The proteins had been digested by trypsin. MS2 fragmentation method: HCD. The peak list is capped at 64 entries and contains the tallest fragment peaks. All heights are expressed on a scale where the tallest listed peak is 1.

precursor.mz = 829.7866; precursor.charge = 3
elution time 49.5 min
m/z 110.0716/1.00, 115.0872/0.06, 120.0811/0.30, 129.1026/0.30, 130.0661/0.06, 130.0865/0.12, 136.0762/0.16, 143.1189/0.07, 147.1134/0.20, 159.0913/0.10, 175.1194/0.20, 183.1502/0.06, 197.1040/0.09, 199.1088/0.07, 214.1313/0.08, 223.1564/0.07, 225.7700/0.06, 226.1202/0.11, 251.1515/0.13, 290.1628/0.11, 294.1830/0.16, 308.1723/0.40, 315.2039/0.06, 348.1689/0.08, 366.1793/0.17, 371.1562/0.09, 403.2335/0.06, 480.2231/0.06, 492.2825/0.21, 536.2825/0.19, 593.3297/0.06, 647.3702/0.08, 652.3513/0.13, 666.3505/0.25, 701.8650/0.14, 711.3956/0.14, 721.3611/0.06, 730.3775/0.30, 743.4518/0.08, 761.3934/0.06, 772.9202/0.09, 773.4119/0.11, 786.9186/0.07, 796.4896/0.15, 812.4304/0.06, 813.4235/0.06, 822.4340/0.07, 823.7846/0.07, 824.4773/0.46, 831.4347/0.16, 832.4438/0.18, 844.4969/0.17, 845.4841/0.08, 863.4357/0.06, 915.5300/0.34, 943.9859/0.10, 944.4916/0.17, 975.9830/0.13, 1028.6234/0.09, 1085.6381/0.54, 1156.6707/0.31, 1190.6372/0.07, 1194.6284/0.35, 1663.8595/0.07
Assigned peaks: 175.1194 (y(1)+) | 403.2335 (y(3)+) | 743.4518 (y(6)+) | 844.4969 (y(7)+) | 915.5300 (y(8)+) | 1028.6234 (y(9)+) | 1085.6381 (y(10)+) | 1156.6707 (y(11)+) | 647.3702 (y(12)++) | 1663.8595 (y(16)+) | 832.4438 (y(16)++) | 214.1313 (b(2)+) | 711.3956 (b(6)+) | 824.4773 (b(7)+) | 1194.6284 (b(11)+) | 666.3505 (b(12)++) | 701.8650 (b(13)++) | 730.3775 (b(14)++) | 786.9186 (b(15)++) | 822.4340 (b(16)++) | 197.1040 (b(2)-NH3+) | 721.3611 (b(14)-H2O++) | 813.4235 (b(16)-H2O++) | 796.4896 (a(7)+) | 823.7846 (parent-H2O+++) | 199.1088 (int. PT) | 371.1562 (int. PGTD) | 110.0716 (Imm-H) | 159.0913 (Imm-W)
Likeliest peptide: GRPTLWLPGTDHAGIATQLVVER, 99%
Formula: C111H179N33O32 | Precursor mass error: -0.6 ppm | Explained intensity: 56% | Cleavages seen: 12 of 22 | Measured neutral mass: 2486.338 Da | Stretches of unproven order: G1-R2, P3-W6, P8-D11, Q18-V20, V21-E22
Further peaks fit a co-eluting peptide: AVHLDPQPFDM[Oxidation]ERDLLTPTFK/3 at m/z 829.42, with 147.1134 (y(1)+) | 294.1830 (y(2)+) | 308.1723 (b(3)+) | 492.2825 (y(4)+) | 536.2825 (b(5)+) | 593.3297 (y(5)+) | 761.3934 (b(7)+)